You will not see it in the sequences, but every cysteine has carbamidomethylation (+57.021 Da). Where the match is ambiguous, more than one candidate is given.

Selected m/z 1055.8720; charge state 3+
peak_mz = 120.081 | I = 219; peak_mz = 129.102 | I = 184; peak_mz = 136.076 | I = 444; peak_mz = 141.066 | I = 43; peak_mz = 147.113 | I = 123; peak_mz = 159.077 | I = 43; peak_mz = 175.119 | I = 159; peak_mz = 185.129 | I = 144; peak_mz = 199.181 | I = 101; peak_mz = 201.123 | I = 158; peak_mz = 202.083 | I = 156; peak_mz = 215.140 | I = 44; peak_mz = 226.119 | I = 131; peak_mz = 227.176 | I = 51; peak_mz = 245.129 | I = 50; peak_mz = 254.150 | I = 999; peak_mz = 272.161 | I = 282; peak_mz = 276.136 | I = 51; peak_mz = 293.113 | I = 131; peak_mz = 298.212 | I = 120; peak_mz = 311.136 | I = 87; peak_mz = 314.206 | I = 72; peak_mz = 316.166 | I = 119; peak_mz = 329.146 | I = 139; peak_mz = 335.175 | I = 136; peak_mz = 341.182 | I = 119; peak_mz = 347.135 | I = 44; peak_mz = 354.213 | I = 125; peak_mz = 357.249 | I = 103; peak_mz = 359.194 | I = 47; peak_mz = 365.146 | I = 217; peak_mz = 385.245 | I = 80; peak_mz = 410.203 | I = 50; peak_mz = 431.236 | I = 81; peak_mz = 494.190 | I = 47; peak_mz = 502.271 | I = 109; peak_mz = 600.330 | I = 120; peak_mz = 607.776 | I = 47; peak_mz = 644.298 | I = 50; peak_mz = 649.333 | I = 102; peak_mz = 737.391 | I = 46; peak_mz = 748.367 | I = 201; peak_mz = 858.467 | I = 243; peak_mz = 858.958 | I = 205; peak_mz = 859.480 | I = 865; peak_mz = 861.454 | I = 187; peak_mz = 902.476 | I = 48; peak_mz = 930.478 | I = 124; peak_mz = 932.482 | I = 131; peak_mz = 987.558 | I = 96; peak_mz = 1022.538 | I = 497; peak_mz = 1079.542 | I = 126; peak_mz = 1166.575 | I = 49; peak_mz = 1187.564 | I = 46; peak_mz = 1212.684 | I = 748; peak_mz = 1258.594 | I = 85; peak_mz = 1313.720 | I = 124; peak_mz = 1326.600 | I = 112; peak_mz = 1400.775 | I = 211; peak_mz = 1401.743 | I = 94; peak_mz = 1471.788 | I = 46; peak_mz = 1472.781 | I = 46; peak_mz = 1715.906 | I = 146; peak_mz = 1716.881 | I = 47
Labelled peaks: 175.119 y1 | 431.236 y3 | 502.271 y4 | 649.333 y5 | 859.480 y7 | 987.558 y8 | 1212.684 y10 | 1313.720 y11 | 1400.775 y12 | 1471.788 y13 | 1715.906 y15 | 858.467 y15^2 | 930.478 y17^2 | 1022.538 y19^2 | 1079.542 y20^2 | 159.077 b2 | 272.161 b3 | 385.245 b4 | 141.066 b2-H2O | 254.150 b3-H2O | 357.249 a4 | 199.181 internal-LI-CO | 201.123 internal-IS | 202.083 internal-NS | 215.140 internal-TL | 226.119 internal-PQ | 227.176 internal-LI | 245.129 internal-PF | 314.206 internal-LIS | 316.166 internal-PFA | 329.146 internal-PSGS | 354.213 internal-PQK | 120.081 imm F | 1472.781 y13 M+1
Peptide call: GTLISSTNSFNPSGSPFASTPQKPLFAQQR - secure, 99%
Calculated monoisotopic mass: 3164.5891 Da; Error: +1.6 ppm; Bonds covered: 17 of 29; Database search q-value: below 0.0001; From protein: Nuclear pore complex protein Nup85 (NCU06649, Q7S7I2); Observed mass: 3164.594 Da; Order not fixed by the main ion series: G1-T2, S5-F10, P12-S13, G14-S15, P16-F17, P21-Q22, P24-L25

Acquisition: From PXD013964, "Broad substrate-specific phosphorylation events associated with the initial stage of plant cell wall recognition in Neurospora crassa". The sample material stems from Neurospora crassa. Conditions of this sample: strain: FGSC 2489; genotype: wild type; medium: Vogel's salts, pre-grown on 2% sucrose; treatment: D-galacturonic acid + L-rhamnose; dose: 1 mM each; time: 2 minute. Cleaved with trypsin. The data come from Q Exactive.